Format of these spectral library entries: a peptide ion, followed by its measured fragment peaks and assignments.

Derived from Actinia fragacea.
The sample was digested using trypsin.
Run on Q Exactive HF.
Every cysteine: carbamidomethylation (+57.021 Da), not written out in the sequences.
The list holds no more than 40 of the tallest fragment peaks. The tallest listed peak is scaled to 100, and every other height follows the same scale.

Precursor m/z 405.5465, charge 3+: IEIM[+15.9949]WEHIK
(102.055,17) = Imm-E
(110.071,35) = Imm-H
(114.091,18)
(120.080,91)
(129.102,28) = y1-18
(130.086,25) = y1-17
(136.075,30)
(143.995,11)
(147.112,53) = y1
(175.119,18)
(180.101,29)
(197.128,32)
(210.858,34)
(210.871,22)
(210.915,12)
(215.138,100) = a2
(223.154,14)
(243.133,26) = b2
(245.092,15)
(251.149,16)
(275.643,15)
(286.163,16)
(372.157,22)
(397.254,30) = y3
(398.209,34)
(443.595,12)
(453.188,12) = int WEH
(453.224,12)
(509.040,11)
(510.267,17)
(526.294,26) = y4
(550.277,63)
(600.220,12) = int M[+15.9949]WEH
(607.725,11)
(712.375,58) = y5
(713.305,16)
(795.404,21)
(856.856,13)
(859.412,28) = y6
(915.773,11)
Posterior probability: 0.99